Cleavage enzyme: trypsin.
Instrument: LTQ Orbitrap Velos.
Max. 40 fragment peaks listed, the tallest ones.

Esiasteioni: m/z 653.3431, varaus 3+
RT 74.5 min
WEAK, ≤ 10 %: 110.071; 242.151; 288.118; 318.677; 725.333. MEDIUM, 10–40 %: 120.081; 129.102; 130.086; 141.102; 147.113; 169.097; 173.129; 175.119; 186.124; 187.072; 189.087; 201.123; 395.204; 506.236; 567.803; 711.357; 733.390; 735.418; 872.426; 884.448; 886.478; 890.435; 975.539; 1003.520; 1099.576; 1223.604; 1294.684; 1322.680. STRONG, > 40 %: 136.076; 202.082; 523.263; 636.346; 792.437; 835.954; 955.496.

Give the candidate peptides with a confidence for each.
1. ADTPYRVSIYGVIQGYR (confidence 99%)

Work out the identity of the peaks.
| m/z | ion |
|---|---|
| 175.12 | y1 |
| 395.20 | y3 |
| 523.26 | y4 |
| 636.35 | y5 |
| 318.68 | y5++ |
| 735.42 | y6 |
| 792.44 | y7 |
| 955.50 | y8 |
| 835.95 | y14++ |
| 886.48 | y15++ |
| 187.07 | b2 |
| 288.12 | b3 |
| 890.44 | b8 |
| 1003.52 | b9 |
| 1223.60 | b11 |
| 1322.68 | b12 |
| 506.24 | y4-NH3 |
| 872.43 | b8-H2O |
| 1294.68 | a12 |
| 173.13 | internal SI-CO |
| 201.12 | internal SI |
| 242.15 | internal IQ |
| 136.08 | imm Y |

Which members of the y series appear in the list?
y1, y3, y4, y5, y6, y7, y8, y14 and y15.

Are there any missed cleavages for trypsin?
1 skipped, after R6.